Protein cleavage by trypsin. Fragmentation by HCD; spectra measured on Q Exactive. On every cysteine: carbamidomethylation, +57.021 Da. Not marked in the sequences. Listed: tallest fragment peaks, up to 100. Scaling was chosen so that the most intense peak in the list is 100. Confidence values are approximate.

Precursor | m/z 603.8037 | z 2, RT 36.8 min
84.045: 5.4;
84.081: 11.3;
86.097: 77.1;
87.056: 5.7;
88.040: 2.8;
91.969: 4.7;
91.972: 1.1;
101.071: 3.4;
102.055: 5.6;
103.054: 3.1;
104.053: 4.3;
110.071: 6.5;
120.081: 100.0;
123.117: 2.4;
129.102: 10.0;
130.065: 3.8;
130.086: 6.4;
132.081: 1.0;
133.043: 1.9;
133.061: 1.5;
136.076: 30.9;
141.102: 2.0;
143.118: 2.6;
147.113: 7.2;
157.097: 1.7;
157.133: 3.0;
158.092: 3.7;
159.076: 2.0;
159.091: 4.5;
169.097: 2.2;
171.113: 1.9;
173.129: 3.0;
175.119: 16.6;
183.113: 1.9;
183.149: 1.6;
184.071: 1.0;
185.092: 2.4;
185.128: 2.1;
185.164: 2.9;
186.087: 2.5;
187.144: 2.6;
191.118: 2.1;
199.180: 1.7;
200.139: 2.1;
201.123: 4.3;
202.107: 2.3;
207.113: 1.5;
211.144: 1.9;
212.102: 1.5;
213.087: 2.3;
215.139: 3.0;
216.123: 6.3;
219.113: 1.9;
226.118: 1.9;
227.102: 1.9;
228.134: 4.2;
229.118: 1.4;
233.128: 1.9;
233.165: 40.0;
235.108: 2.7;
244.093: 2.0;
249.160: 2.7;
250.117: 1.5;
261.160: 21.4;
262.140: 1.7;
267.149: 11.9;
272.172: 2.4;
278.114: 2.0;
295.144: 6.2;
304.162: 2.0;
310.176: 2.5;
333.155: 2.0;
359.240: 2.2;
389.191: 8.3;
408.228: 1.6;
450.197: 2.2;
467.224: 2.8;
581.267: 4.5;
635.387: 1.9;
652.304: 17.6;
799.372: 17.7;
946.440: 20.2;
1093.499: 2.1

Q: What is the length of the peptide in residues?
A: 9 residues.

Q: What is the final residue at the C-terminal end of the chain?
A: It is arginine (R).

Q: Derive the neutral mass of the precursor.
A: It comes to 1205.593 Da, via (m/z − 1.00728) × 2.

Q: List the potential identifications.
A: LFFFANYER (confidence 99%)

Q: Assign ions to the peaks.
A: 120.081 immonium F | 86.097 immonium L/I | 233.165 a2+ | 136.076 immonium Y | 261.160 b2+ | 946.440 y7+ | 799.372 y6+ | 652.304 y5+ | 175.119 y1+ | 267.149 int(FF-CO) | 295.144 int(FF) | 87.056 immonium N | 102.055 immonium E | 84.045 immonium E-H2O | 581.267 y4+ | 158.092 y1-NH3+ | 467.224 y3+ | 186.087 int(AN) | 450.197 y3-NH3+ | 1093.499 y8+ | 191.118 int(FA-CO) | 304.162 y2+ | 278.114 int(NY) | 333.155 int(FAN) | 219.113 int(FA) | 408.228 b3+ | 250.117 int(NY-CO)

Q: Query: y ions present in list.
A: y1, y2, y3, y4, y5, y6, y7 and y8.

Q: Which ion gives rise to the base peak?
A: That's immonium F at m/z 120.081, in other words the immonium ion of phenylalanine.

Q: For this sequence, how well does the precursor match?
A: Theory gives m/z 603.8007; the error is then +4.9 ppm.